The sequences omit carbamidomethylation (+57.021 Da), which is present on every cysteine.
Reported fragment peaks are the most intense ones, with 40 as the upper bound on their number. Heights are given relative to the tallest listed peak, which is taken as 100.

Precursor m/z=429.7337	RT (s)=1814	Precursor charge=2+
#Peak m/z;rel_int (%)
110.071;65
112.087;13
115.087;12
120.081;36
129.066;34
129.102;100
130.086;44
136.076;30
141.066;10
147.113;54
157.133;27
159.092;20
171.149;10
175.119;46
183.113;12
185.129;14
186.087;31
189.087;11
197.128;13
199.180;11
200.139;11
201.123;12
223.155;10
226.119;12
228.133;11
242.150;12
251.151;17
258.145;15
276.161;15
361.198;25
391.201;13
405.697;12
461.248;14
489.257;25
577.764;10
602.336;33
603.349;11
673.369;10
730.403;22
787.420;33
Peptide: AGGALQWR
P(correct): 0.99
Calculated monoisotopic mass: 857.4508 Da
Explained intensity: 33%
Cleavages seen: 7 of 7
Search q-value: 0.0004
Measured neutral mass: 857.453 Da
Stretches of unproven order: none
Peaks accounted for:
112.087  Imm-R-NH3
129.066  b2
159.092  Imm-W
175.119  y1
186.087  b3
242.150  internal GAL
361.198  y2
489.257  y3
602.336  y4
673.369  y5
730.403  y6
787.420  y7

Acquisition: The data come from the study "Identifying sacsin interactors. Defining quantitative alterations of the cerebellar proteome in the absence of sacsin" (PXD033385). The study covers Homo sapiens and Mus musculus. Experimental condition: strain: C57BL/6; material: cerebellum; genotype: Sacs knockout; extract: whole tissue lysate (8 M urea); method: Orbitrap Exploris 480. The proteins were cleaved with trypsin. Dissociation method: HCD.